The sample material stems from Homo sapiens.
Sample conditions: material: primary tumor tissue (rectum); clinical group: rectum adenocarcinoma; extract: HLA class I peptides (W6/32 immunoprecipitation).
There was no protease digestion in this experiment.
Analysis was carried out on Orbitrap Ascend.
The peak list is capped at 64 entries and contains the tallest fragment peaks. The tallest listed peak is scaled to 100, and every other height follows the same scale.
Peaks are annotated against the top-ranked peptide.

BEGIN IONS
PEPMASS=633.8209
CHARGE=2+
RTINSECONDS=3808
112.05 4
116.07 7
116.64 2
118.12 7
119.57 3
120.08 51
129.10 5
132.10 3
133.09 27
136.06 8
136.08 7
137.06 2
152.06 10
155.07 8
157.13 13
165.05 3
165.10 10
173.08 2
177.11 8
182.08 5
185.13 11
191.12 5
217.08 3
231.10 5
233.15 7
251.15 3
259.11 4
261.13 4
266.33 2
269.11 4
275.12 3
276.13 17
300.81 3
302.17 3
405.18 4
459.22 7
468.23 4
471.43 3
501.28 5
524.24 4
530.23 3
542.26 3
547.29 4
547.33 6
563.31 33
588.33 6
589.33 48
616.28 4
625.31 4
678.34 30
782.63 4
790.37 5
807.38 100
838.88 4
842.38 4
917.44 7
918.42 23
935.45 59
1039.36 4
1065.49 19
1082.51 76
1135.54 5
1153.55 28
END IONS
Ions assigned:
132.10	y1 +L
233.15	y2 +T
563.31	y5 +SRS
678.34	y6 +D
807.38	y7 +E
935.45	y8 +Q
468.23	y8++
1082.51	y9 +F
1153.55	y10 +A
185.13	b2 +LA
1135.54	b10
302.17	y3-H2O
918.42	y8-NH3
459.22	y8-H2O++
1065.49	y9-NH3
157.13	a2
625.31	prec-NH3++
276.13	internal FQ
405.18	internal FQE
120.08	immonium F
Best hit: LAFQEDSRSTL (secure)
Modified residues: none
Chemical formula: C54H87N15O20
Taxon: Homo sapiens
Measured neutral mass: 1265.627 Da